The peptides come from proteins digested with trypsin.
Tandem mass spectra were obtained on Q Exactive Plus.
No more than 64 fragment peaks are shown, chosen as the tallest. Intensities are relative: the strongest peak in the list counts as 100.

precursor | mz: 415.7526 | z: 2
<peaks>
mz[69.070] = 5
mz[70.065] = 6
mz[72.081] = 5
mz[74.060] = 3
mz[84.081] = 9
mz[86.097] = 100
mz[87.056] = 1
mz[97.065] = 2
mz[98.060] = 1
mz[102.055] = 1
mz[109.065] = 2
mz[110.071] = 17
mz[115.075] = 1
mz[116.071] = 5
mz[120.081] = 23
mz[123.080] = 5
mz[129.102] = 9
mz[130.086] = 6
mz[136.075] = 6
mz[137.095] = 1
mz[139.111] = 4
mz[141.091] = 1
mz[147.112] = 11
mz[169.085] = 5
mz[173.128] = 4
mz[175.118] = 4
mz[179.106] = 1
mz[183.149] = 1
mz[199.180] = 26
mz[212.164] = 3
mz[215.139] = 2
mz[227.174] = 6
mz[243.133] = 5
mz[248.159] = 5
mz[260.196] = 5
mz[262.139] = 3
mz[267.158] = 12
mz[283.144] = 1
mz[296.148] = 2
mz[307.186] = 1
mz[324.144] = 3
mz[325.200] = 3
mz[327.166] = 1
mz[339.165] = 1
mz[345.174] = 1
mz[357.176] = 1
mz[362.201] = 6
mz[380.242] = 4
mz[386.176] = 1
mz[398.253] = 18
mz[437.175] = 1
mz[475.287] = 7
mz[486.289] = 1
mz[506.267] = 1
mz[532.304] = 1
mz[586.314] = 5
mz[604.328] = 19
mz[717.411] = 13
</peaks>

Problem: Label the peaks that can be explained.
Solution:
84.081 immonium K-NH3
86.097 immonium L/I
102.055 immonium E
129.102 y1-H2O
130.086 y1-NH3
147.112 y1
199.180 a2
215.139 int LE-CO
227.174 b2
243.133 int LE
260.196 y2
475.287 y5
586.314 y6-H2O
604.328 y6
717.411 y7

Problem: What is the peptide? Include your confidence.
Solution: LLEAGSLK, fairly high; LISELQK, very low
The fragments do not clearly separate these candidates.

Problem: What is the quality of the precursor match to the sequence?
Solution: With a calculated m/z of 415.7527, the error comes to -0.3 ppm.

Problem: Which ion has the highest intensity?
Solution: The peak at m/z 86.097 is the ion immonium L/I, which here means the immonium ion of leucine or isoleucine.